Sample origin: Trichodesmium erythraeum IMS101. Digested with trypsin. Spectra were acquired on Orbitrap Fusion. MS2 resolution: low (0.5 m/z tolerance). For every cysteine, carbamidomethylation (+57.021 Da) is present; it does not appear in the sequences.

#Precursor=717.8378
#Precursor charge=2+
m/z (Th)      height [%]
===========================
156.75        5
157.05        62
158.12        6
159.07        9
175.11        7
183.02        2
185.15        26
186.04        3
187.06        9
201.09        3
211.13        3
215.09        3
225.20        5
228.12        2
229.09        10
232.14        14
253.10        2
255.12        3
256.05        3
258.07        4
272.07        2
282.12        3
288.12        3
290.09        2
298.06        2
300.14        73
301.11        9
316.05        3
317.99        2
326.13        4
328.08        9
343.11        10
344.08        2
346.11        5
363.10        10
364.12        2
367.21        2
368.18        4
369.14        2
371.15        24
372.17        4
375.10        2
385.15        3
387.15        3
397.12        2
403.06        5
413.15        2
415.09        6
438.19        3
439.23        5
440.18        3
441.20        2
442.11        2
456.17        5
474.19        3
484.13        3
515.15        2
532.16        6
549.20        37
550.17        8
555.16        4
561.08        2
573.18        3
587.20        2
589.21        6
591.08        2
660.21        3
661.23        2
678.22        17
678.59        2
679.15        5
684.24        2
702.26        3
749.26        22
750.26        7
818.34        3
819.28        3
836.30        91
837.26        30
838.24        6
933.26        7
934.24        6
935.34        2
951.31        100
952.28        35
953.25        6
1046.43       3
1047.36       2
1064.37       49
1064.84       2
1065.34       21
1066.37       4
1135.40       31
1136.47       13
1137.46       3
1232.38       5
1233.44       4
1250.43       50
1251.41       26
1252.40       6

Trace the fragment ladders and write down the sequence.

For precursor m/z 717.8378 and charge 2+: neutral mass 1433.661 Da.

Here is the y series, read from the C-terminus and starting from water plus a proton (19.018):
y1 175.11: +156.09 = R
y2 232.14: +57.03 = G
y3 363.10: +130.96 = M
y4 549.20: +186.10 = W
y5 678.22: +129.02 = E
y6 749.26: +71.04 = A
y7 836.30: +87.04 = S
y8 951.31: +115.01 = D
y9 1064.37: +113.06 = L/I
y10 1135.40: +71.03 = A
y11 1250.43: +115.03 = D
Subtract the last y ion from the whole peptide (MH+): 184.24 = possibly A + L/I, or P + S

b series read N-terminus first; origin at a proton (1.007):
b2 185.15: +184.14 = possibly A + L/I, or P + S
b3 300.14: +114.99 = D
b4 371.15: +71.01 = A
b5 484.13: +112.98 = L/I

That gives <gap 184.14>DALDSAEWMGR; these steps do not settle the rest. Mass does not tell L from I, so L stands for either.

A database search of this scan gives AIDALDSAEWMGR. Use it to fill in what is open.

- AI: calculated 184.121, observed 184.14
The whole peptide comes to 1433.661 Da, against 1433.661 measured.

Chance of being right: 0.99
Peak annotations:
* 175.11 = y1
* 232.14 = y2
* 363.10 = y3
* 549.20 = y4
* 678.22 = y5
* 749.26 = y6
* 375.10 = y6²⁺
* 836.30 = y7
* 951.31 = y8
* 1064.37 = y9
* 1135.40 = y10
* 1250.43 = y11
* 185.15 = b2
* 300.14 = b3
* 371.15 = b4
* 484.13 = b5
* 215.09 = y2-NH3
* 346.11 = y3-NH3
* 532.16 = y4-NH3
* 660.21 = y5-H2O
* 818.34 = y7-H2O
* 933.26 = y8-H2O
* 1046.43 = y9-H2O
* 282.12 = b3-H2O
* 272.07 = a3
* 343.11 = a4
* 456.17 = a5
* 157.05 = a2 or y1-H2O
* 159.07 = immonium W
* 364.12 = y3 13C
* 372.17 = b4 13C
* 550.17 = y4 13C
* 750.26 = y6 13C
* 837.26 = y7 13C
* 952.28 = y8 13C
* 1136.47 = y10 13C
* 1251.41 = y11 13C